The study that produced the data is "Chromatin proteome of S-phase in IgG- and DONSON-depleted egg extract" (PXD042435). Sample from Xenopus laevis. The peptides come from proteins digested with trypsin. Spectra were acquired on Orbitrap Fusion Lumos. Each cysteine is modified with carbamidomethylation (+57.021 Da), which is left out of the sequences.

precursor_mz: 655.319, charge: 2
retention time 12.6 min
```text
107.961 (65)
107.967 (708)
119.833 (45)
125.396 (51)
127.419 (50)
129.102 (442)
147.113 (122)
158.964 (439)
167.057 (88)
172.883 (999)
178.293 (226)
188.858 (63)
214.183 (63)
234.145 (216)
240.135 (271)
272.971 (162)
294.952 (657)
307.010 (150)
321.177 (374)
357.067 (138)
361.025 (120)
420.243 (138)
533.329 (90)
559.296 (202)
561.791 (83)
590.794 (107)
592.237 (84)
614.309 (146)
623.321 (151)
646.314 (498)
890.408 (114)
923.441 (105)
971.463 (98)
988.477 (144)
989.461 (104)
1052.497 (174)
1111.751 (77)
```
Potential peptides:
- EKENM(ox)ELVSSK (0.99)
Mods: oxidation on M5; Chemical formula: C53H92N14O22S; Theoretical neutral mass: 1308.6231 Da; Share of listed intensity explained: 39%; Cleavages seen: 8 of 10; From protein: Replication timing regulatory factor 1 S homeolog (rif1.S, I6N3H5); Protein's organism: Xenopus laevis; Precursor neutral mass: 1308.623 Da; Stretches of unproven order: N4-E6
Peak assignments: 646.314 is prec-H2O++; 129.102 is y_1-H2O+; 321.177 is y_3+; 240.135 is b_2-H2O+; 234.145 is y_2+; 1052.497 is y_9+; 623.321 is prec-CH4SO++; 420.243 is y_4+; 147.113 is y_1+; 890.408 is b_7+; 590.794 is y_10++; 923.441 is y_8+; 989.461 is b_8+; 971.463 is b_8-H2O+; 533.329 is y_5+